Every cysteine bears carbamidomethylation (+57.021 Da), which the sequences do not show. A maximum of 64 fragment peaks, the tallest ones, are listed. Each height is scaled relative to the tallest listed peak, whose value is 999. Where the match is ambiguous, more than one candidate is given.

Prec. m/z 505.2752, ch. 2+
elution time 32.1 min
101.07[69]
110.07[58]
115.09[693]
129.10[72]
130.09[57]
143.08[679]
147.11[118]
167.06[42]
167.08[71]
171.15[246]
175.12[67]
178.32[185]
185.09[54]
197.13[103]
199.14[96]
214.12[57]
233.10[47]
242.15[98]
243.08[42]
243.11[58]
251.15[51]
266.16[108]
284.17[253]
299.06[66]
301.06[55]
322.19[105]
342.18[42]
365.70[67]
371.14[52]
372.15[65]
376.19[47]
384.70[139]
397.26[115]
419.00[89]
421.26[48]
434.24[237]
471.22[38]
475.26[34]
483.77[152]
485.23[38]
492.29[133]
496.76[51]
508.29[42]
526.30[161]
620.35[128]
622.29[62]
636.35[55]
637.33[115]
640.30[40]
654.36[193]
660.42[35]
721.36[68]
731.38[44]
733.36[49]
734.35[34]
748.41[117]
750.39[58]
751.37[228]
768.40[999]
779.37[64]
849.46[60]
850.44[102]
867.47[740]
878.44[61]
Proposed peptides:
- [+43.0058]-VVNQELHK	0.85
Modifications: carbamylation on the N-terminus | Molecular formula: C43H72N14O14 | Monoisotopic mass: 1008.5352 Da | Backbone bonds with an ion: 7 of 7 | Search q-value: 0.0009 | Observed mass: 1008.536 Da
What each peak is: {"101.07": "Q immonium", "110.07": "H immonium", "115.09": "a1", "129.10": "y1-H2O", "130.09": "y1-NH3", "143.08": "b1", "147.11": "y1", "214.12": "int VN", "242.15": "b2", "243.11": "int NQ", "251.15": "int LH", "266.16": "y2-H2O", "284.17": "y2", "342.18": "int VNQ", "372.15": "int NQE", "376.19": "y6-NH3²⁺", "384.70": "y6²⁺", "397.26": "y3", "434.24": "y7²⁺", "471.22": "int VNQE", "485.23": "int NQEL", "496.76": "prec-NH3²⁺", "508.29": "y4-H2O", "526.30": "y4", "636.35": "y5-H2O", "637.33": "y5-NH3", "654.36": "y5", "750.39": "y6-H2O", "751.37": "y6-NH3", "768.40": "y6", "849.46": "y7-H2O", "850.44": "y7-NH3", "867.47": "y7"}

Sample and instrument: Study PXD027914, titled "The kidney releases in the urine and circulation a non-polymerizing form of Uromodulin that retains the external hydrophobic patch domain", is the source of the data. Conditions of this sample: organism: Homo sapiens; method: Orbitrap Fusion Lumos, trypsin digest, EThcD. Peptides were generated by digestion with trypsin. Tandem mass spectra were obtained by HCD.